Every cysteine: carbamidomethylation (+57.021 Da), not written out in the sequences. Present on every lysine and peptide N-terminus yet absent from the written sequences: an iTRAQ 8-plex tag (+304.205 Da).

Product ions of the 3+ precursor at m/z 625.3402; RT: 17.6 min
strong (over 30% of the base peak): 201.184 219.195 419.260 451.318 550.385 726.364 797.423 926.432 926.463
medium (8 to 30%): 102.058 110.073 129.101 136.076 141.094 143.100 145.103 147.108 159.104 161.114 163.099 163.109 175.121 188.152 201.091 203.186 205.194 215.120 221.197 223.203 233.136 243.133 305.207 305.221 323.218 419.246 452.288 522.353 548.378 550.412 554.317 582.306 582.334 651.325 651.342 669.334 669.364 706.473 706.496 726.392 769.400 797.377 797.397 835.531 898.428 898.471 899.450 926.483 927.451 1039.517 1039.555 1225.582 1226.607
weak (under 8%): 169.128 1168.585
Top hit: NYSGAELEGVVK (confidence 99%)
Modified residues: only the fixed ones
Calculated monoisotopic mass: 1873.0407 Da
Explained intensity: 35%
Bonds covered: 10 of 11
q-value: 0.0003
Stretches of unproven order: Y2-S3
Peak identities: y1 451.318, y2 550.385, y4 706.473, y5 835.531, b1 419.260, b3 669.364, b4 726.364, b5 797.397, b6 926.463, b7 1039.517, b8 1168.585, b9 1225.582, b3-H2O 651.342, a2 554.317, imm(Y) 136.076

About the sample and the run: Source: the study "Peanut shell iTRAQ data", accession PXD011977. Sampled organism(s): Arachis hypogaea. Recorded for this sample: run type: fraction series; material: shell; extract: high-pH reversed-phase peptide fraction; itraq channels: mixed treatment conditions. Digested with trypsin. The mass spectrometer used for acquisition was TripleTOF 5600.